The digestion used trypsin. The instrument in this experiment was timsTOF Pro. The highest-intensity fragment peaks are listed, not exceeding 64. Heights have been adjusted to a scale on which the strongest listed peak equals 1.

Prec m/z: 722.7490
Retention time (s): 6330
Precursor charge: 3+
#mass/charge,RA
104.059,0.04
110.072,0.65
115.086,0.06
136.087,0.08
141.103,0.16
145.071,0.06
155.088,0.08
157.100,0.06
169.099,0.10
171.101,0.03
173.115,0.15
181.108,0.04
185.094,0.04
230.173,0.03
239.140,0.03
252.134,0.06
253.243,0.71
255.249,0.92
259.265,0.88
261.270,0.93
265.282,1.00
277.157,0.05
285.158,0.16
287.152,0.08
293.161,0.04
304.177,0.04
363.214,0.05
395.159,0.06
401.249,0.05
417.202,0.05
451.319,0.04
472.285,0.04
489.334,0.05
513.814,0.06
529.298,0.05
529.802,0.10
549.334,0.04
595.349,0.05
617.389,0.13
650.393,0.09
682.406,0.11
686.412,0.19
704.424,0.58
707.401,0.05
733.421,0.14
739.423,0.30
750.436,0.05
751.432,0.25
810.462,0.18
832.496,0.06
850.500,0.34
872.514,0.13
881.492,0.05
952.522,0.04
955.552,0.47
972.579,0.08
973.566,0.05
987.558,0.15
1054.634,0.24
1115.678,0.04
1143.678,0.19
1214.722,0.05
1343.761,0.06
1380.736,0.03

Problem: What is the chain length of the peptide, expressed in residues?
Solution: Number of residues: 19.

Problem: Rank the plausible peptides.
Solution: [TMTpro]-LAGASPATVAAAAAGSGSK[TMTpro] (confidence 99%)

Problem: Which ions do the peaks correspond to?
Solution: 451.32 y1, 489.33 b2, 617.39 b4, 682.41 y4, 686.41 b5-H2O, 704.42 b5, 739.42 y5, 810.46 y6, 872.51 b7, 881.49 y7, 952.52 y8, 955.55 b8-H2O, 973.57 b8, 1054.63 b9-H2O, 1115.68 a10, 1143.68 b10, 1214.72 b11

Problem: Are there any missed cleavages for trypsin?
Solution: Zero missed sites.